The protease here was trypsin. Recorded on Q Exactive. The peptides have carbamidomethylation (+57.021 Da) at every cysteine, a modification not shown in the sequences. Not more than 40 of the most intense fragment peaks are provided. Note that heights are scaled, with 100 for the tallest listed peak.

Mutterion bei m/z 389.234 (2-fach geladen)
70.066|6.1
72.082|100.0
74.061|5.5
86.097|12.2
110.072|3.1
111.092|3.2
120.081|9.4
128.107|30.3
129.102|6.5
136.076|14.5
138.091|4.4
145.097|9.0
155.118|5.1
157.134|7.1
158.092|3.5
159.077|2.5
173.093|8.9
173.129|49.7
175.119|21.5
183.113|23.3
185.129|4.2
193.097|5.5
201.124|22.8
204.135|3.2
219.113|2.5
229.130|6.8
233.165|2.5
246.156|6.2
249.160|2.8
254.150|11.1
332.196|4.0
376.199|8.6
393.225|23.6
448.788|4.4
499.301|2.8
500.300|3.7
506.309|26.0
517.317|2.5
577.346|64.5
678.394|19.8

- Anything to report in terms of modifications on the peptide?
  Negative.

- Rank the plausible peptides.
  VTALFAR
Match confidence: 99%

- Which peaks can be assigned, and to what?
  72.082 immonium V, 577.346 y5, 173.129 a2, 506.309 y4, 393.225 y3, 183.113 b2-H2O, 201.124 b2, 175.119 y1, 678.394 y6, 86.097 immonium L/I, 254.150 b3-H2O, 120.081 immonium F, 145.097 internal-TA-CO, 173.093 internal-TA, 376.199 y3-NH3, 157.134 internal-AL-CO, 229.130 y2-NH3, 246.156 y2, 74.061 immonium T, 185.129 internal-AL, 332.196 internal-ALF, 158.092 y1-NH3, 219.113 internal-FA

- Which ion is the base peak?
  You are looking at immonium V at m/z 72.082, which corresponds to the immonium ion of valine.

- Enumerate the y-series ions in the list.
  y1, y2, y3, y4, y5 and y6.

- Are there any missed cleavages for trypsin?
  No missed sites.

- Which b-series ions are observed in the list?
  b2.